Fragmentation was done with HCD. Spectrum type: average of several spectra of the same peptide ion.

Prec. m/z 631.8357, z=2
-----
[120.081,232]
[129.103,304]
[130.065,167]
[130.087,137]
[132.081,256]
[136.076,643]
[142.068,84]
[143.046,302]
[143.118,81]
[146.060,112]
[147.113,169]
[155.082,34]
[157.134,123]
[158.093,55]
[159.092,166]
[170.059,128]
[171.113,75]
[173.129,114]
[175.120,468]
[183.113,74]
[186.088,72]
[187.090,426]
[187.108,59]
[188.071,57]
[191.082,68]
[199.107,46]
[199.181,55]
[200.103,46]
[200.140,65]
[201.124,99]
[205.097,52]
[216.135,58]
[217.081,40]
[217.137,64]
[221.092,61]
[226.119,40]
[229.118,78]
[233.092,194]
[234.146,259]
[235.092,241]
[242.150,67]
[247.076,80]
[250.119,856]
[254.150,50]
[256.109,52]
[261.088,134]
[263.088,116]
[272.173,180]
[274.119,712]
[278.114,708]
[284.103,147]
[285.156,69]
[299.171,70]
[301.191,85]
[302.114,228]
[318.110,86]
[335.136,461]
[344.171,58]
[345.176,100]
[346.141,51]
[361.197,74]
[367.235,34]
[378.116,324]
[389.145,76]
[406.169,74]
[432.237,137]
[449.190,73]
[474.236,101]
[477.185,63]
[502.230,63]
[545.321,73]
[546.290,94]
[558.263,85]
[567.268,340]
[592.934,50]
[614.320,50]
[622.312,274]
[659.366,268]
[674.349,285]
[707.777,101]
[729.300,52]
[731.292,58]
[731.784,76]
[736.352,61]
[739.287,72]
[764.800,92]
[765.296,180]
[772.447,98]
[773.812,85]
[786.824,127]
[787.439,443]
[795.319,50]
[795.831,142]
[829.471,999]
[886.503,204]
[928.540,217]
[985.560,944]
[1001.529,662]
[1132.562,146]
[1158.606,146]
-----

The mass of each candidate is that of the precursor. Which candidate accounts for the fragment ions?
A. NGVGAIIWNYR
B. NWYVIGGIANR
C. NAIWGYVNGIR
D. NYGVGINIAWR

Choose D, NYGVGINIAWR. b and y ions that find a matching peak: 2 for A, 1 for B, 4 for C and 11 for D.

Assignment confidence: 99%
Marked peaks: imm Y 136.08, y1-NH3 158.09, imm W 159.09, y1 175.12, a2 250.12, b2-NH3 261.09, b2 278.11, internal-GIN 285.16, internal-NIA 299.17, b3-NH3 318.11, b3 335.14, y2-NH3 344.17, y2 361.20, y3 432.24, y4 545.32, y5 659.37, y6 772.45, y7 829.47, y8 928.54, y9 985.56